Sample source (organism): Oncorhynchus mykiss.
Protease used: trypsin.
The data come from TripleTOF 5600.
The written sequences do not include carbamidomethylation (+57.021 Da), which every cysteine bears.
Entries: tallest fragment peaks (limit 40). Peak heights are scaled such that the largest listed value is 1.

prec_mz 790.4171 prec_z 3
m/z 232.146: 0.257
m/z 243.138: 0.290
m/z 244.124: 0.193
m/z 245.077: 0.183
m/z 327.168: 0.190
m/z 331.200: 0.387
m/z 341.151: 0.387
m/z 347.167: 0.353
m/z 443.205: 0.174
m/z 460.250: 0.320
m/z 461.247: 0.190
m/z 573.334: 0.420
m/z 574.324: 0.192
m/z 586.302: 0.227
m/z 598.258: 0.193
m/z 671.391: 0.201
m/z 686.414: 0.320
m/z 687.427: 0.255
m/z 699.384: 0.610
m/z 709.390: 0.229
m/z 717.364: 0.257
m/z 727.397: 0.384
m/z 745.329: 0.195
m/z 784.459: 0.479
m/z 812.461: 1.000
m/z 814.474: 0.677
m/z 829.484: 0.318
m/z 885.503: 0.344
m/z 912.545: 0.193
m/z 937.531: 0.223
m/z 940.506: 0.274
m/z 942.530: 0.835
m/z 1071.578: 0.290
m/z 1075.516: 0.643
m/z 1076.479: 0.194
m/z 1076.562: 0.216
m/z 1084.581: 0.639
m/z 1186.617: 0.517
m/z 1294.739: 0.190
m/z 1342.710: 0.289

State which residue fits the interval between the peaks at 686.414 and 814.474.
A difference of 128.060 is observed; it matches glutamine (Q), residue mass 128.059.

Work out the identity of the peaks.
347.167 (y3); 460.250 (y4); 573.334 (y5); 686.414 (y6); 814.474 (y7); 885.503 (y8); 942.530 (y9); 1071.578 (y10); 1186.617 (y11); 1342.710 (y13); 586.302 (b5); 699.384 (b6); 812.461 (b7); 940.506 (b8); 1084.581 (b10); 245.077 (internal-DE)

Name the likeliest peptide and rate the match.
ERVNSLIQSGVDEGAQLLLDGR [confident]

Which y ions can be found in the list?
y3, y4, y5, y6, y7, y8, y9, y10, y11 and y13.

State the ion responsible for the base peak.
The ion observed at m/z 812.461 is b7. It represents the first 7 residues (ERVNSLI), charge 1+.